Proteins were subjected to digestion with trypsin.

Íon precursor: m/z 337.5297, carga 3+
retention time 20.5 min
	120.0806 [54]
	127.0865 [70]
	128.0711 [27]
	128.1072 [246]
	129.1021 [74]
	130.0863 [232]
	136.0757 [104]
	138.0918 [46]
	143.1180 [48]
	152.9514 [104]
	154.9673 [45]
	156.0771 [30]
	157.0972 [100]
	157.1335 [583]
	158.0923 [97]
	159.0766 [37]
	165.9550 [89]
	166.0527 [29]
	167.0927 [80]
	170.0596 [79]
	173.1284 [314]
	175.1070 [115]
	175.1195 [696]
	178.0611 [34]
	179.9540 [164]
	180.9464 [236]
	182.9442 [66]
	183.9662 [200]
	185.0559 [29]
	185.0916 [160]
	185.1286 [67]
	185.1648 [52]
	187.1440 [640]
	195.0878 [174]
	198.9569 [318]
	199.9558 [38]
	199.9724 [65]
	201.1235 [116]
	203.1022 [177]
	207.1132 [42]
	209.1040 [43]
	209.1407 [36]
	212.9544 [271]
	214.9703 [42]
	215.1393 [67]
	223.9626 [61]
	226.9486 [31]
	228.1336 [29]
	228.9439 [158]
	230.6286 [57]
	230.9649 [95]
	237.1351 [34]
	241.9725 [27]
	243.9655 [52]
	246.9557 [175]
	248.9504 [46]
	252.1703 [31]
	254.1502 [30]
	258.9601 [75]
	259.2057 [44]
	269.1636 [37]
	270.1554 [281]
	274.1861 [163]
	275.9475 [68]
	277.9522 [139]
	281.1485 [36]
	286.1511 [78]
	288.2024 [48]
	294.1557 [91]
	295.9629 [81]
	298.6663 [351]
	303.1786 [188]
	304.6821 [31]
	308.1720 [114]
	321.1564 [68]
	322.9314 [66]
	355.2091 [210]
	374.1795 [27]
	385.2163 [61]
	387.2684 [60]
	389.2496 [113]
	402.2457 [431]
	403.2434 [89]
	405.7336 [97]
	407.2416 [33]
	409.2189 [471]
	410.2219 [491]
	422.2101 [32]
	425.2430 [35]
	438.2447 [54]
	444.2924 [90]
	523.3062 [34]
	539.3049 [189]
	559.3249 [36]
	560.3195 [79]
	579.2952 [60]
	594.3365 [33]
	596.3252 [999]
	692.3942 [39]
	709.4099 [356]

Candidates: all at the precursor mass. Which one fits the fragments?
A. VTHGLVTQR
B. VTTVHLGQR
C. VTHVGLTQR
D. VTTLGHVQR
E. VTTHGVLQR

D, peptide VTTLGHVQR.

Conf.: 99%
Fragment matches:
- y5, 596.3252
- y1, 175.1195
- b8-NH3(2+), 410.2219
- TLGH internal, 409.2189
- y3, 402.2457
- y6, 709.4099
- y5(2+), 298.6663
- a2, 173.1284
- y4(2+), 270.1554
- y6(2+), 355.2091
- y4, 539.3049
- y2, 303.1786
- b2, 201.1235
- LGH internal, 308.1720
- y1-NH3, 158.0923
- y7(2+), 405.7336
- GHV internal, 294.1557
- y2-NH3, 286.1511
- y3-NH3, 385.2163
- y5-NH3, 579.2952
- LGHV internal, 407.2416